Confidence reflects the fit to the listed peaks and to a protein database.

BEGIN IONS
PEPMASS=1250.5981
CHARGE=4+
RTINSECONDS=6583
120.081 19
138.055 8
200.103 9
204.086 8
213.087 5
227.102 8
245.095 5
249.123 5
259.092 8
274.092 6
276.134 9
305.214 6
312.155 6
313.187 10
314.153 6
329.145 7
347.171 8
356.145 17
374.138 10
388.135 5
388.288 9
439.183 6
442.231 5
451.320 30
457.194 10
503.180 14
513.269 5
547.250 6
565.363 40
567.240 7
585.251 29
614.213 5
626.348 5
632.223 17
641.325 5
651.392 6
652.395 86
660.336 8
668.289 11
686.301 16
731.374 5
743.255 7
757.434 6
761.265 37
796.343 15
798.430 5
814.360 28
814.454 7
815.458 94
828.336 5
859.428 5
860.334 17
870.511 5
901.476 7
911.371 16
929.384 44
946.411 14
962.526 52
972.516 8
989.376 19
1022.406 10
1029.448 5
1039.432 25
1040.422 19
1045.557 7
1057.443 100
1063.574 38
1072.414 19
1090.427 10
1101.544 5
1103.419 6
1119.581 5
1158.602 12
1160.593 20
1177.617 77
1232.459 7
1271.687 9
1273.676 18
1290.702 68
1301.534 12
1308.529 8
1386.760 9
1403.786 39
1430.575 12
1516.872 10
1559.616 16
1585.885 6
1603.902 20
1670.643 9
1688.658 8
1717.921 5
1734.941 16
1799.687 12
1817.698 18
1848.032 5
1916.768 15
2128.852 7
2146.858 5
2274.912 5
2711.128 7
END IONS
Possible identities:
1. PEETQTQDQPM(+15.99)EEEEVETFAFQAEIAQLMSLIINTFYSNK(+304.21) (0.80)
2. PEETQTQDQP(+15.99)MEEEEVETFAFQAEIAQLMSLIINTFYSNK(+304.21) (0.15)
From protein: Heat shock protein HSP 90-alpha (Hsp90aa1, P82995)
Measured neutral mass: 4998.363 Da
Assignments, taking the likeliest candidate: 451.320 y1 +K(+304.21); 565.363 y2 +N; 652.395 y3 +S; 815.458 y4 +Y; 962.526 y5 +F; 1063.574 y6 +T; 1177.617 y7 +N; 1290.702 y8 +I; 1403.786 y9 +I; 1516.872 y10 +L; 1603.902 y11 +S; 1734.941 y12 +M; 1848.032 y13 +L; 227.102 b2 +PE; 356.145 b3 +E; 457.194 b4 +T; 585.251 b5 +Q; 686.301 b6 +T; 814.360 b7 +Q; 929.384 b8 +D; 1057.443 b9 +Q; 1301.534 b11 +PM(+15.99); 1430.575 b12 +E; 1559.616 b13 +E; 1688.658 b14 +E; 1817.698 b15 +E; 1916.768 b16 +V; 2146.858 b18 +ET; 2711.128 b23; 798.430 y4-NH3; 1045.557 y6-H2O; 1160.593 y7-NH3; 1273.676 y8-NH3; 1386.760 y9-NH3; 1585.885 y11-H2O; 1717.921 y12-NH3; 439.183 b4-H2O; 567.240 b5-H2O; 668.289 b6-H2O; 796.343 b7-H2O; 911.371 b8-H2O; 1039.432 b9-H2O; 1040.422 b9-NH3; 1670.643 b14-H2O; 1799.687 b15-H2O; 2128.852 b18-H2O; 1029.448 a9; 200.103 int. QA; 245.095 int. PM(+15.99); 249.123 int. TF; 259.092 int. EE; 276.134 int. FQ; 313.187 int. IAQ; 329.145 int. QAE; 347.171 int. AFQ; 374.138 int. PM(+15.99)E; 388.135 int. EEE; 442.231 int. QAEI; 503.180 int. PM(+15.99)EE; 632.223 int. PM(+15.99)EEE; 761.265 int. PM(+15.99)EEEE; 120.081 Imm-F; 305.214 intact tag

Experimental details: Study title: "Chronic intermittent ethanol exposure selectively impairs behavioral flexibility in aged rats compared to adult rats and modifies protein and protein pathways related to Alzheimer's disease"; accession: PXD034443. The material is from Rattus norvegicus. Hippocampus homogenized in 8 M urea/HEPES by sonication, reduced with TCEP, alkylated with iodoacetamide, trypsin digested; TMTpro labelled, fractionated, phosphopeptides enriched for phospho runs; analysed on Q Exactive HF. Sample conditions: material: hippocampus; time: young adult (8 weeks old at start); tmt mix: ethanol gavage and water gavage rats; fraction: 17. enzyme=trypsin. Spectrometer: Q Exactive HF.